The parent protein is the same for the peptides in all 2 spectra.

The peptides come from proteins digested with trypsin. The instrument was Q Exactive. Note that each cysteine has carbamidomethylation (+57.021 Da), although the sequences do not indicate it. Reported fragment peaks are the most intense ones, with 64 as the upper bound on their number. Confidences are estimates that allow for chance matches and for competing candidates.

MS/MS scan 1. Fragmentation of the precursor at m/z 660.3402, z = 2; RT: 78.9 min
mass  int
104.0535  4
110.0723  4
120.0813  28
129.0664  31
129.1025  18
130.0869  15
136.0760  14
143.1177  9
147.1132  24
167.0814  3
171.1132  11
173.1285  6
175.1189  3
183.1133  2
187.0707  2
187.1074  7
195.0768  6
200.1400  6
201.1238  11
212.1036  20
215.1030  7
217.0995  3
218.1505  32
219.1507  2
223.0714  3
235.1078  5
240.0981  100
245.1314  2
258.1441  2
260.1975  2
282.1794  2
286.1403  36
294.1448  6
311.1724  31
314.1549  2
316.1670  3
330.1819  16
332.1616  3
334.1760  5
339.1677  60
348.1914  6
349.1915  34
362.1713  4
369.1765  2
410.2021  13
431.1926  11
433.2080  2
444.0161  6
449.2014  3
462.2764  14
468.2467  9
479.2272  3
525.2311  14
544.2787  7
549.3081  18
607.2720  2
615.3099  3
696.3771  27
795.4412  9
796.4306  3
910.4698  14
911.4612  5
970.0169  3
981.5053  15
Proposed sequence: (pyro)-QQVADVFSLMAK
How sure: near certain
Peak assignments: 147.1132 [y1], 218.1505 [y2], 349.1915 [y3], 462.2764 [y4], 549.3081 [y5], 696.3771 [y6], 795.4412 [y7], 910.4698 [y8], 981.5053 [y9], 240.0981 [b2], 339.1677 [b3], 410.2021 [b4], 525.2311 [b5], 129.1025 [y1-H2O], 130.0869 [y1-NH3], 200.1400 [y2-H2O], 201.1238 [y2-NH3], 332.1616 [y3-NH3], 223.0714 [b2-NH3], 607.2720 [b6-NH3], 212.1036 [a2], 311.1724 [a3], 143.1177 [internal-VA-CO], 171.1132 [internal-VA], 187.0707 [internal-AD], 187.1074 [internal-DV-CO], 215.1030 [internal-DV], 217.0995 [internal-FS-H2O], 235.1078 [internal-FS], 245.1314 [internal-LM], 286.1403 [internal-VAD], 316.1670 [internal-LMA], 330.1819 [internal-FSL-H2O], 334.1760 [internal-VFS], 348.1914 [internal-FSL], 362.1713 [internal-DVF], 433.2080 [internal-ADVF], 449.2014 [internal-DVFS], 104.0535 [Imm-M], 120.0813 [Imm-F]

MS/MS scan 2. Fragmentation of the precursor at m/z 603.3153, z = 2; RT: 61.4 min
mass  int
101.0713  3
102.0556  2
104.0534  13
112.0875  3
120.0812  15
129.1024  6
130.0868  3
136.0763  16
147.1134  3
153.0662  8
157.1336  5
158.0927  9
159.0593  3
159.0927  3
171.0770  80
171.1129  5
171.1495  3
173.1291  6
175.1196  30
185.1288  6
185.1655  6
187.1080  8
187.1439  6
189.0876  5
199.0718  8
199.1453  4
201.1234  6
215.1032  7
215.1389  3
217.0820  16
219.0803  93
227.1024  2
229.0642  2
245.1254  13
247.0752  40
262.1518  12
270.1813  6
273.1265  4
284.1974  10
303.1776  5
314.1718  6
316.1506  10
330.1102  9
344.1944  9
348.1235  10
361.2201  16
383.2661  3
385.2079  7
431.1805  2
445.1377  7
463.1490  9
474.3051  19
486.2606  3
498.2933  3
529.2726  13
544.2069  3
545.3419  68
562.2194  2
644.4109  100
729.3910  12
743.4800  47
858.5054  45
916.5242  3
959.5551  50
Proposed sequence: DMTDVVAIVSR
How sure: near certain
Peak assignments: 175.1196 [y1], 262.1518 [y2], 361.2201 [y3], 474.3051 [y4], 545.3419 [y5], 644.4109 [y6], 743.4800 [y7], 858.5054 [y8], 959.5551 [y9], 247.0752 [b2], 348.1235 [b3], 463.1490 [b4], 562.2194 [b5], 158.0927 [y1-NH3], 245.1254 [y2-NH3], 344.1944 [y3-NH3], 229.0642 [b2-H2O], 330.1102 [b3-H2O], 445.1377 [b4-H2O], 544.2069 [b5-H2O], 219.0803 [a2], 157.1336 [internal-AI-CO], 171.1129 [internal-VA], 171.1495 [internal-VV-CO], 185.1288 [internal-AI], 187.1080 [internal-VS], 189.0876 [internal-TD-CO], 199.0718 [internal-TD-H2O], 199.1453 [internal-VV], 215.1032 [internal-DV], 217.0820 [internal-TD], 270.1813 [internal-VVA], 284.1974 [internal-VAI], 314.1718 [internal-DVV], 316.1506 [internal-TDV], 383.2661 [internal-VVAI], 385.2079 [internal-DVVA], 104.0534 [Imm-M], 112.0875 [Imm-R-NH3]

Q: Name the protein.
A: Glycine reductase (HMPREF9195_01245, A0AA87NS86, Treponema medium).

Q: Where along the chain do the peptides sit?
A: QQVADVFSLMAK (6-17), DMTDVVAIVSR (251-261).

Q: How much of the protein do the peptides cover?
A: Of the 382 residues in the protein, the peptides cover 23, or 6%.